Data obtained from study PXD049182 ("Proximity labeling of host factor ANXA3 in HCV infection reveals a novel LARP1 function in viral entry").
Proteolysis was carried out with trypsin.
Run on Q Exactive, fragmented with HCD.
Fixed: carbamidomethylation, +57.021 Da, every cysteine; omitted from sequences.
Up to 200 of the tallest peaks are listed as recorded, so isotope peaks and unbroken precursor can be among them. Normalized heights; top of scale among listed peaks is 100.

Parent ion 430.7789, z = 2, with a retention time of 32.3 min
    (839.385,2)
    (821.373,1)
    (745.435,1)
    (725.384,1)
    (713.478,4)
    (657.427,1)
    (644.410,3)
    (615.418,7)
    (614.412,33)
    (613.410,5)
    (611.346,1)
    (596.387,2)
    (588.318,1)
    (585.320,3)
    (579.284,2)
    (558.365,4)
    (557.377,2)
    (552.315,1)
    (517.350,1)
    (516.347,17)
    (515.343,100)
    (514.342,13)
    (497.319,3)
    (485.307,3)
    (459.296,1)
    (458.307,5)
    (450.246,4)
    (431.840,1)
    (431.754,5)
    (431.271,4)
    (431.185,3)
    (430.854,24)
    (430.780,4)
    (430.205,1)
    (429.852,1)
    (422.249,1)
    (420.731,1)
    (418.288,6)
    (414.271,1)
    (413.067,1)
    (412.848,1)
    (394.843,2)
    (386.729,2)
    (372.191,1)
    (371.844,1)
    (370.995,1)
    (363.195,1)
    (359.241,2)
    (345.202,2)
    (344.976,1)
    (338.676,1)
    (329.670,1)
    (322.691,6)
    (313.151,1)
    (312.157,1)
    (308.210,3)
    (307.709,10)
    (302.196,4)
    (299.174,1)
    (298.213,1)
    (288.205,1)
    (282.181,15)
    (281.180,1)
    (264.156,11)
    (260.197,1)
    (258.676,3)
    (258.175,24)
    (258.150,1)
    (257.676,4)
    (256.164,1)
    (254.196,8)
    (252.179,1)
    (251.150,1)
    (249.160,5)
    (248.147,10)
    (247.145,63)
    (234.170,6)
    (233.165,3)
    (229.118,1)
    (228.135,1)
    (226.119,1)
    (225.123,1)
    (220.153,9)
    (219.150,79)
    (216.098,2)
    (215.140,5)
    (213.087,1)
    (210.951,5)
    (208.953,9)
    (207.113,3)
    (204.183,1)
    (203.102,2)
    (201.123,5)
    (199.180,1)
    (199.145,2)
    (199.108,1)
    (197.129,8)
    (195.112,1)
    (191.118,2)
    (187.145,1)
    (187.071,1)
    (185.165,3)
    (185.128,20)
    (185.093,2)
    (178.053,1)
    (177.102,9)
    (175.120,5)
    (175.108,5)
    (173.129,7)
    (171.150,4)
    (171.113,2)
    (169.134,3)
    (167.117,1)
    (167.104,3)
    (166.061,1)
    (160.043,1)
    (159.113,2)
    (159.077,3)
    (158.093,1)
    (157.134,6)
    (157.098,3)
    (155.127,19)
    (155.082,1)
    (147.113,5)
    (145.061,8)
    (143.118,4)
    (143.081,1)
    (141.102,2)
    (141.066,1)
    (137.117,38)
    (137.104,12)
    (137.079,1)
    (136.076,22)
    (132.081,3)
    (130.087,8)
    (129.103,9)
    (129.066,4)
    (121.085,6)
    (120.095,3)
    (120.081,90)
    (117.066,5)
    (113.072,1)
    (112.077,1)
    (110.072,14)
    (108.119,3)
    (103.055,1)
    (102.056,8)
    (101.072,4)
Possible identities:
1. FVVPK(+8.01)PR(+10.01), 0.99
Modifications: a heavy SILAC label on K5 and a heavy SILAC label on R7 | Formula: C29[13C]12H67N5[15N]6O8 | Calculated monoisotopic mass: 859.5399 Da | Share of listed intensity explained: 54% | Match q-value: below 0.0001 | From protein: Solute carrier family 25 member 3 (SLC25A3, Q00325) | Protein positions: 248-254 | Precursor neutral mass: 859.543 Da | Order not fixed by the main ion series: none
Interpreted peaks:
515.343	y_4
120.081	F immonium
219.150	a_2
247.145	b_2
614.412	y_5
258.175	y_4++
185.128	y_1
516.347	y_4 isotope
282.181	y_2
248.147	b_2 isotope
307.709	y_5++
220.153	a_2 isotope
197.129	int. VP
615.418	y_5 isotope
234.170	int. PK(+8.01)
121.085	F immonium isotope
418.288	y_3
430.780	precursor++
713.478	y_6
171.150	int. VV-CO
258.676	y_4++ isotope
308.210	y_5++ isotope
169.134	int. VP-CO
199.145	int. VV
517.350	y_4 2nd isotope
167.117	y_1-H2O